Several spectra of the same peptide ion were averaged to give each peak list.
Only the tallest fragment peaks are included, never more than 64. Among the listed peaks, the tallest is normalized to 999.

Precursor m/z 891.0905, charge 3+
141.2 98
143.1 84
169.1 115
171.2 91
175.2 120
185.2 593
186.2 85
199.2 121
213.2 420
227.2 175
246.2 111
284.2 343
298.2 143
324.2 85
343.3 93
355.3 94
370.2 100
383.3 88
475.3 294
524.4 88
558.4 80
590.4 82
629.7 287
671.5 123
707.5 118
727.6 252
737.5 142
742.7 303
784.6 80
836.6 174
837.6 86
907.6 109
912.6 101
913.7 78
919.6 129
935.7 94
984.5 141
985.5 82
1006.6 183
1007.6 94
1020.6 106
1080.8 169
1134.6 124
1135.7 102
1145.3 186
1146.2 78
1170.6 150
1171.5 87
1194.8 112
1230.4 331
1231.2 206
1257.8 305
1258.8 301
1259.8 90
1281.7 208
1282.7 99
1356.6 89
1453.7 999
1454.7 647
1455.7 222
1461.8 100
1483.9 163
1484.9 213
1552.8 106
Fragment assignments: y1+ at 175.2 | y3+ at 475.3 | y4+ at 590.4 | y5+ at 737.5 | y7+ at 984.5 | y9+ at 1170.6 | y11+ at 1356.6 | y12+ at 1453.7 | y12++ at 727.6 | y13+ at 1552.8 | y19++ at 1080.8 | y20++ at 1145.3 | y21++ at 1194.8 | y22++ at 1230.4 | b2+ at 213.2 | b3+ at 284.2 | b4+ at 383.3 | y10-H2O+ at 1281.7 | b15-H2O+ at 1483.9 | b15-NH3+ at 1484.9 | b15-H2O++ at 742.7 | a2+ at 185.2 | y7+ isotope at 985.5 | y9+ isotope at 1171.5 | y10-H2O+ isotope at 1282.7 | y12+ isotope at 1454.7
Possible peptides:
1. VIAVEGNVISHVPGEGESC[+57.0215]FDWNR [secure]
Elemental formula: C116H175N33O38S | Calculated monoisotopic mass: 2670.2496 Da | Order not fixed by the main ion series: V1-I2, G6-H11, G14-E15, G16-E17, S18-C19, W22-N23

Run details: Species sampled: Zea mays. Fragment ions were generated by HCD. Fragments were measured at unit resolution, so match them within 0.5 m/z.